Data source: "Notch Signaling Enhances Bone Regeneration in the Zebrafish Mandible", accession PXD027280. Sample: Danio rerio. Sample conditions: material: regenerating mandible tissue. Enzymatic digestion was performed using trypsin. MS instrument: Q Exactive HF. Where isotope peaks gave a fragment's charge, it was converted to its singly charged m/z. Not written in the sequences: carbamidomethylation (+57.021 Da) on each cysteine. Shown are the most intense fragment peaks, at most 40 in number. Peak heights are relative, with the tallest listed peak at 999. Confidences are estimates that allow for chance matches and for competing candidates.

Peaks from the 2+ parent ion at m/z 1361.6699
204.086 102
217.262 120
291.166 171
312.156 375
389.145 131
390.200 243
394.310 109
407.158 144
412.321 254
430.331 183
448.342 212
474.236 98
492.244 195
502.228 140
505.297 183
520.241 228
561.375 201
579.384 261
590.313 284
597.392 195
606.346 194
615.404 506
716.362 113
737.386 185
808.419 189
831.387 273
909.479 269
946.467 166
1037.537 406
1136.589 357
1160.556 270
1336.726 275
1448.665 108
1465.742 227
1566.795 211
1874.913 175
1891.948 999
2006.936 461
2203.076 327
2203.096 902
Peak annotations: 291.166 is y3; 312.156 is int(PVD); 407.158 is int(GDSF); 492.244 is a5; 502.228 is b5-H2O; 505.297 is y5; 520.241 is b5; 606.346 is y6; 716.362 is b7; 737.386 is y7; 808.419 is y8; 831.387 is b8; 909.479 is y9; 946.467 is y18++; 1037.537 is y10; 1136.589 is y11; 1336.726 is y13; 1465.742 is y14; 1566.795 is y15; 1874.913 is y18-NH3; 1891.948 is y18; 2006.936 is y19; 2203.096 is y21
Proposed sequence: IGDSFPVDPNNTESLVQTAMTTLGSK (prob. 0.99)
Modified residues: none | Calculated mass: 2721.3167 Da | Mass error: +3.1 ppm | Intensity explained: 65% | Bonds covered: 14 of 25 | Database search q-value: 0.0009 | Source protein: T-complex protein 1 subunit epsilon (cct5, Q6NVI6) | Protein positions: 151-176 | Protein's organism: Danio rerio